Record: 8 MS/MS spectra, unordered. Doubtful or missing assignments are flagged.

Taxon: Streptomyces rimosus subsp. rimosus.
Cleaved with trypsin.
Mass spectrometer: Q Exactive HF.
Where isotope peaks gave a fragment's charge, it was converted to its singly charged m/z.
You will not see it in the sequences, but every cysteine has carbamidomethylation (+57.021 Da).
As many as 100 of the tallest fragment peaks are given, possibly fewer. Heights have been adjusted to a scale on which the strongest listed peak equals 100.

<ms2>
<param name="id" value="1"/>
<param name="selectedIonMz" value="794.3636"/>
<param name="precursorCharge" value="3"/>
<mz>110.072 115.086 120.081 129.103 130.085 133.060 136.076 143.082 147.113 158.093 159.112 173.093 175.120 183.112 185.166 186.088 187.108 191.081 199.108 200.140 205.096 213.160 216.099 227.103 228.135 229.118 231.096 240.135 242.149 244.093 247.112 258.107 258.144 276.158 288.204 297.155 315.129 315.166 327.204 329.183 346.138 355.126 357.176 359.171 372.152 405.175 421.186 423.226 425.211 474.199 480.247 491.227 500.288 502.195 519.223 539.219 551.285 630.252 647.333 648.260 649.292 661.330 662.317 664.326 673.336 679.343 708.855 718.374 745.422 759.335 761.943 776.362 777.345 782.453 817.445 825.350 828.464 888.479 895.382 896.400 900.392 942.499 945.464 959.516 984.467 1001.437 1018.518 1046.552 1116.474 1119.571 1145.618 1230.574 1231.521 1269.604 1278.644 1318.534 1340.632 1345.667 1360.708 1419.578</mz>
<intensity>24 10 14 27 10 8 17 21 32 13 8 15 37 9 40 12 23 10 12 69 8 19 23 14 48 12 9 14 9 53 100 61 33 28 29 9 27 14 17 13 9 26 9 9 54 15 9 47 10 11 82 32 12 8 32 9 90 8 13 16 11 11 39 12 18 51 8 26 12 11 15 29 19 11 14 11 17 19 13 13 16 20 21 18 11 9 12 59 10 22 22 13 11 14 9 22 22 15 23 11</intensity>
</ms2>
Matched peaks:
ion	m/z
y1 +R	175.12
y3 +MD	421.19
y5 +EV	649.29
y7 +NH	900.39
y8 +T	1001.44
y9 +D	1116.47
y10 +D	1231.52
y11 +S	1318.53
y12 +T	1419.58
y14^2 +TE	825.35
b2 +LV	213.16
b3 +N	327.20
y1-NH3	158.09
a2	185.17
H immonium	110.07
Y immonium	136.08
Peptide: LVNAYGLTETSDDTNHEVMDR isolated at M+1 (prob. 0.90)
Theoretical neutral mass: 2379.0649 Da; Protein match: Tyrocidine synthase 3 (tycC7, A0ABY3ZDT2)

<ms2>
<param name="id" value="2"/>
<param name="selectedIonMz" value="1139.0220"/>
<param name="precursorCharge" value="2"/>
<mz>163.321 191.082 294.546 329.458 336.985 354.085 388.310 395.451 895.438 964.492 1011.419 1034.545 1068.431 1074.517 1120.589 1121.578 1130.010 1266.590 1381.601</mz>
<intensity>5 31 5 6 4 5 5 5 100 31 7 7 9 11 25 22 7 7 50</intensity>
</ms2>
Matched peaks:
ion	m/z
y7	895.44
b10	1011.42
b11 +G	1068.43
b13 +VV	1266.59
b14 +D	1381.60
parent-NH3^2	1130.01
Peptide: AEENASTGNHGVVDPTHQQER isolated at M+1 (prob. 0.60)

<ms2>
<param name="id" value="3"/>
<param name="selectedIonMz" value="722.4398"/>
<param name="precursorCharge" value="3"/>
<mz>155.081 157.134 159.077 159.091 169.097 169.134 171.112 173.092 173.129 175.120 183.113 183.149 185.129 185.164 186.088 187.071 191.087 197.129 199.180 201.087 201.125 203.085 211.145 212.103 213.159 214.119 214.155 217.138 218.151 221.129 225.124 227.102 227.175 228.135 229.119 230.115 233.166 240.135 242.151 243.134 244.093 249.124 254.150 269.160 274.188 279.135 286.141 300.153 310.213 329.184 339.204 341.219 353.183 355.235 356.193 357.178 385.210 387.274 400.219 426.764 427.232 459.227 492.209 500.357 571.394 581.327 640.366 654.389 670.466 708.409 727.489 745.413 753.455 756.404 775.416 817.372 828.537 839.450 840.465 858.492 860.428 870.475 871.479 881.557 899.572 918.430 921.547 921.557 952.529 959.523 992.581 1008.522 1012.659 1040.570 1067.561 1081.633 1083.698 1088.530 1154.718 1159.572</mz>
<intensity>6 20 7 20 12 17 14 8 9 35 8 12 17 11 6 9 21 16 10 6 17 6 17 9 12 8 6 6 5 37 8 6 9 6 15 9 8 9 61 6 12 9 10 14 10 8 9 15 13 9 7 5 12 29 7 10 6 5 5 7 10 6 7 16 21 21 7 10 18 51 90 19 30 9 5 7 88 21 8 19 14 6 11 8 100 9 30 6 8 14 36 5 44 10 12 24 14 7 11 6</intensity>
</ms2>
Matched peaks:
ion	m/z
y1 +R	175.12
y2 +V	274.19
y3 +L	387.27
y4 +L	500.36
y5 +A	571.39
y6 +V	670.47
y7 +G	727.49
y8 +T	828.54
y9 +A	899.57
y10 +I	1012.66
y11 +A	1083.70
b2 +LQ	242.15
b3 +L	355.24
b6 +LDA	654.39
b7 +V	753.46
b11	1081.63
y9-H2O	881.56
b2-NH3	225.12
b9-H2O	921.55
b10-H2O	992.58
a2	214.16
int(AT-H2O)	155.08
int(AI-CO)	157.13
int(SA)	159.08
int(AV)	171.11
int(AT)	173.09
int(AI)	185.13
int(LV-CO)	185.16
int(DA)	187.07
int(LL-CO)	199.18
int(LD-CO)	201.13
int(SAA-H2O)	212.10
int(LV)	213.16
int(AAA)	214.12
int(LL)	227.18
int(GVA)	228.14
int(LD)	229.12
int(SAA)	230.12
int(DAV)	286.14
int(VSAA)	329.18
int(GVAL)	341.22
int(DAVV)	385.21
Peptide: LQLLDAVVSAAAIATGVALLVR isolated at M+1 (prob. 0.99)
Theoretical neutral mass: 2163.2991 Da; Protein match: DUF4235 domain-containing protein (SRIMR7_11740, A0ABY3YXP4)

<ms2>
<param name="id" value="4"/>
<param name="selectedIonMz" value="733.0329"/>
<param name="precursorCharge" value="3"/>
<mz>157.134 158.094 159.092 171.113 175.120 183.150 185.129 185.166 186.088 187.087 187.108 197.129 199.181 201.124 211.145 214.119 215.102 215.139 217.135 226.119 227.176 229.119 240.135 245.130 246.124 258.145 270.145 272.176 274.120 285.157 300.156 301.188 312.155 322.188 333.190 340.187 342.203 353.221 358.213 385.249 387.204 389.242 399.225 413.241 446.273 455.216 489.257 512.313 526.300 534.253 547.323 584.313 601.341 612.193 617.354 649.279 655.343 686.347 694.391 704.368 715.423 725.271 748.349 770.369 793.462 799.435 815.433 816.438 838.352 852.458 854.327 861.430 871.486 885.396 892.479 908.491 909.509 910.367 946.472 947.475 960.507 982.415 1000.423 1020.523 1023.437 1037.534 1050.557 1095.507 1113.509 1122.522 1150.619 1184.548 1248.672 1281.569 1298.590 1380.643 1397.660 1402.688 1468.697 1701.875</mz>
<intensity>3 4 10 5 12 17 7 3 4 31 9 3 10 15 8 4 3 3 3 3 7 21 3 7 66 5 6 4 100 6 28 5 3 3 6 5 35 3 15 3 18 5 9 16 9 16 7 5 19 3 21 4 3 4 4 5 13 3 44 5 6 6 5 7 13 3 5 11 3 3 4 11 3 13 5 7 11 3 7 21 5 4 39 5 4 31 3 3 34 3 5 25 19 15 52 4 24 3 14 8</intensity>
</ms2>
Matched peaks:
ion	m/z
y3 +LEK	389.24
y4 +H	526.30
y5 +E	655.34
y6 +D	770.37
y7 +D	885.40
y8 +D	1000.42
y9 +L	1113.51
y10 +A	1184.55
y11 +N	1298.59
y12 +V	1397.66
y13 +A	1468.70
b2 +SW	274.12
b3 +L	387.20
b7	799.44
y2-H2O	258.15
y8-H2O	982.42
y9-H2O	1095.51
y11-NH3	1281.57
y12-NH3	1380.64
a2	246.12
int(LA-CO)	157.13
int(NA-CO)	158.09
int(AV)	171.11
int(LA)	185.13
int(NA)	186.09
int(LL-CO)	199.18
int(LD-CO)	201.12
int(VN)	214.12
int(LL)	227.18
int(LD)	229.12
int(AVN)	285.16
int(DLA)	300.16
int(LLD)	342.20
int(DLAV)	399.23
int(LDLA)	413.24
W immonium	159.09
Peptide: SWLLDLAVNALDDDEHLEK isolated at M+1 (prob. 0.99)
Theoretical neutral mass: 2195.0746 Da; Protein match: 6-phosphogluconate dehydrogenase, decarboxylating (gnd, A0ABY3Z2N1)

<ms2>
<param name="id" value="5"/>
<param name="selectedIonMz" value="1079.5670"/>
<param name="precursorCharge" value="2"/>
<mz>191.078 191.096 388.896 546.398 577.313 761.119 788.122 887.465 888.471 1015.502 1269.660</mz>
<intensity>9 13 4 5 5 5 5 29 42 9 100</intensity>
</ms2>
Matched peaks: no ion series assigned
Peptide: unknown

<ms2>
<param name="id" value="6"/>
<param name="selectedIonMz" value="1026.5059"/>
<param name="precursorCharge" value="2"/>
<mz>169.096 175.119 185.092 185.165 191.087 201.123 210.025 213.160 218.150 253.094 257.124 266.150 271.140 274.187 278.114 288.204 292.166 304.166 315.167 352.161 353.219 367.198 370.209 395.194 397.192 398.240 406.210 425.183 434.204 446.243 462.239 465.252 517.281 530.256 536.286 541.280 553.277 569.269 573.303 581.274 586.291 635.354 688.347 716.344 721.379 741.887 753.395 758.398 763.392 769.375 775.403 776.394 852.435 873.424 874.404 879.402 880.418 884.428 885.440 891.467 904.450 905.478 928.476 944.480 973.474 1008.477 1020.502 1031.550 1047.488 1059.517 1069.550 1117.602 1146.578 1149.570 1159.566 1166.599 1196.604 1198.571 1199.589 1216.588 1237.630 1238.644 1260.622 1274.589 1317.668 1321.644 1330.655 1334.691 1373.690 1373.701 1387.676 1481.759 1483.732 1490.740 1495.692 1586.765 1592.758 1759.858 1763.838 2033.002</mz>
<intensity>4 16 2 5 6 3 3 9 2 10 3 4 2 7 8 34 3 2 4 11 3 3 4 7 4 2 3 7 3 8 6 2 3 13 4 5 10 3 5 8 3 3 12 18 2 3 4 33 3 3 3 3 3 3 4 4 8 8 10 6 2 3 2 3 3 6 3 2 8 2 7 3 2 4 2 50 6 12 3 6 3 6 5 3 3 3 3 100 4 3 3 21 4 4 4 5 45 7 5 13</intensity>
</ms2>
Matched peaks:
ion	m/z
y1 +R	175.12
y2 +L	288.20
y6	758.40
y7 +D	873.42
y9 +PV	1069.55
y10 +P	1166.60
y11 +A	1237.63
y12 +P	1334.69
y13 +F	1481.76
b2 +YK	292.17
b4 +GG	406.21
b5 +Y	569.27
b6 +F	716.34
b8 +PA	884.43
y10-NH3	1149.57
y12-NH3	1317.67
a5	541.28
a6	688.35
int(PA)	169.10
int(DH)	253.09
int(PAP)	266.15
int(GGY)	278.11
int(VDH)	352.16
int(GGYF)	425.18
b8 isotope	885.44
Peptide: YKGGYFPAPPVDHFADLR isolated at M+2 (prob. 0.90)
Theoretical neutral mass: 2049.0108 Da; Protein match: Glutamine synthetase (glnA3, A0ABY3Z7X3)

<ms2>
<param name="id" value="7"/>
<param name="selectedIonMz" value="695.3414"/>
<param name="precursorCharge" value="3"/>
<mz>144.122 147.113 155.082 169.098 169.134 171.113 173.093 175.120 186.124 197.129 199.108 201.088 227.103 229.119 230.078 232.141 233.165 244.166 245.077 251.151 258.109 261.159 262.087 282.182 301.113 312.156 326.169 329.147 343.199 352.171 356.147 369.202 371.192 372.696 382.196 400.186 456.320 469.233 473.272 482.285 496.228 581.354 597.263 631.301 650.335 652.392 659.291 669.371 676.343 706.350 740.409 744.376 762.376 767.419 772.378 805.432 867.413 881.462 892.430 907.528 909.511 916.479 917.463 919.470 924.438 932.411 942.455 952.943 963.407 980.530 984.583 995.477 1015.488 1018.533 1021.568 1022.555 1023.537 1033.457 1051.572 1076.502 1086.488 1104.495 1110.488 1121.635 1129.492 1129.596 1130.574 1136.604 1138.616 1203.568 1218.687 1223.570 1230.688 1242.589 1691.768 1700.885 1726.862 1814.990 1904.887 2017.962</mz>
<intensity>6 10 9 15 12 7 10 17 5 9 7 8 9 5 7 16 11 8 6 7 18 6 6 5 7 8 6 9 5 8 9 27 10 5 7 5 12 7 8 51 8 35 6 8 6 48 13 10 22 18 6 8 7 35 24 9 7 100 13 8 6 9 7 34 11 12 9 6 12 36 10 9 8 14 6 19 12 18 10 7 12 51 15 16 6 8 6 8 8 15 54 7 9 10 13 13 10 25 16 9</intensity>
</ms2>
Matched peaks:
ion	m/z
y1 +R	175.12
y2 +G	232.14
y3 +H	369.20
y4 +L	482.29
y5 +V	581.35
y6 +A	652.39
y7 +D	767.42
y8 +N	881.46
y9 +V	980.53
y10 +A	1051.57
b2 +GP	155.08
b5 +FGH	496.23
b6 +Y	659.29
b7 +I	772.38
b8 +C	932.41
b9 +T	1033.46
b10 +A	1104.50
b11 +V	1203.57
y3-NH3	352.17
b10-H2O	1086.49
a6	631.30
a10	1076.50
int(AV)	171.11
int(TA)	173.09
int(ND)	230.08
int(LH)	251.15
int(CT)	262.09
int(NDA)	301.11
int(VND)	329.15
int(AVND)	400.19
Peptide: GPFGHYICTAVNDAVLHGR (prob. 0.99)
Theoretical neutral mass: 2083.0058 Da; Protein match: Methionine aminopeptidase (map1, A0ABY3YWT7)

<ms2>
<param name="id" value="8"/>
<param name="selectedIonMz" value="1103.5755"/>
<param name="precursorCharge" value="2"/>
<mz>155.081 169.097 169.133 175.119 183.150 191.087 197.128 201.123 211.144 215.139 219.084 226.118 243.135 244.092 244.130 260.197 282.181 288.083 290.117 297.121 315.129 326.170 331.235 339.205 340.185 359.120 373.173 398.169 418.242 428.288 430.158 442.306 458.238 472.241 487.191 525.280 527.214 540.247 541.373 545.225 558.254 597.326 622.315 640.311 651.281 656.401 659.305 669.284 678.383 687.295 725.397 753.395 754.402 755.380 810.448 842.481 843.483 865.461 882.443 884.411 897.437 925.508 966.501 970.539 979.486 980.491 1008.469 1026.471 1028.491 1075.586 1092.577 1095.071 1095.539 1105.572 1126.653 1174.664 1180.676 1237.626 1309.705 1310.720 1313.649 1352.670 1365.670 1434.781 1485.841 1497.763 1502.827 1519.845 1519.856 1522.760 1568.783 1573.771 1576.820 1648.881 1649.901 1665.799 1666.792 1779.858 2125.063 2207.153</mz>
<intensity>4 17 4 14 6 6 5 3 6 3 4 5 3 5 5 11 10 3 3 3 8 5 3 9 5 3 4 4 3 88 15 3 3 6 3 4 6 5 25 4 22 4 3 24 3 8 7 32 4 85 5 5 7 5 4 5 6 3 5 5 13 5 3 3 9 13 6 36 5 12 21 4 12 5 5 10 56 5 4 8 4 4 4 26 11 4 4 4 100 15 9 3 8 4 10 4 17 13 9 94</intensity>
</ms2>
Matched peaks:
ion	m/z
y2 +IK	260.20
y3 +A	331.24
y4 +P	428.29
y5 +I	541.37
y6 +D	656.40
y7 +W	842.48
y8 +Q	970.54
y10 +PL	1180.68
y11 +E	1309.71
y13 +PL	1519.86
b4	315.13
b5 +D	430.16
b6 +K	558.25
b7 +E	687.30
b9 +PL	897.44
b10 +E	1026.47
y13-NH3	1502.83
b4-H2O	297.12
b6-H2O	540.25
b7-H2O	669.28
b10-H2O	1008.47
a7	659.31
parent-NH3^2	1095.07
int(PA)	169.10
int(PL-CO)	183.15
int(PL)	211.14
int(LE-CO)	215.14
int(LE)	243.14
int(AGD)	244.09
int(DK)	244.13
int(IPA)	282.18
int(GDD)	288.08
int(DIP)	326.17
int(PLQ)	339.21
int(EPL)	340.19
int(AGDD)	359.12
int(DKE)	373.17
int(PLQW)	525.28
int(PLQWD)	640.31
int(PLEPLQ)	678.38
int(PLQWDI)	753.40
y7 isotope	843.48
Peptide: AAGDDKEPLEPLQWDIPAIK (prob. 0.99)
Theoretical neutral mass: 2205.1317 Da; Protein match: Thermophilic serine proteinase (SRIMR7_31970, A0ABY3Z8Z8)